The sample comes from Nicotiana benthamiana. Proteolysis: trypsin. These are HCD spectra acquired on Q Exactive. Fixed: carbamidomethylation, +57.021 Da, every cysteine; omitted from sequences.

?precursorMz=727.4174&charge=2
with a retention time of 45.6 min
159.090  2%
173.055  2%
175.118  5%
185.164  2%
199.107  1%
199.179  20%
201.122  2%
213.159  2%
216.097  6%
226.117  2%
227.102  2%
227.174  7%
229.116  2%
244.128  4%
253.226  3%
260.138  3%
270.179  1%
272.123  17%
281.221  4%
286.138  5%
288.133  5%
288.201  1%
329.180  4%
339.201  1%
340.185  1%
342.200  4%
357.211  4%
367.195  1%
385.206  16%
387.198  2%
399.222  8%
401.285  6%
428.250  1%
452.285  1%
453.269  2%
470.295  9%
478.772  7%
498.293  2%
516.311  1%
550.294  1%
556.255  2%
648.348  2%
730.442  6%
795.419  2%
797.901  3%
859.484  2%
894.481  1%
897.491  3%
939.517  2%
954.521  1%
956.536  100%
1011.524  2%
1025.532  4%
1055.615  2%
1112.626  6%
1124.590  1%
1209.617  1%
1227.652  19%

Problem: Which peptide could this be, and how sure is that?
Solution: LIDGVPETLDLLR
Confidence in the match: very strong
Alternatives: n/a

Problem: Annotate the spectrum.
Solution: 175.118 [y1 +R] | 288.201 [y2 +L] | 401.285 [y3 +L] | 516.311 [y4 +D] | 730.442 [y6 +TL] | 859.484 [y7 +E] | 956.536 [y8 +P] | 478.772 [y8(2+)] | 1112.626 [y10 +GV] | 1227.652 [y11 +D] | 227.174 [b2 +LI] | 342.200 [b3 +D] | 399.222 [b4 +G] | 498.293 [b5 +V] | 357.211 [y6-NH3(2+)] | 939.517 [y8-NH3] | 199.179 [a2] | 470.295 [a5] | 173.055 [int. DG] | 199.107 [int. PE-CO] | 201.122 [int. ID-CO] | 227.102 [int. PE] | 229.116 [int. ID] | 272.123 [int. DGV] | 286.138 [int. IDG] | 385.206 [int. IDGV] | 556.255 [int. PETLD]

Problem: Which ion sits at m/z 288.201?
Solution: The identity of the m/z 288.201 peak is y2: the last 2 residues (LR), charge 1+.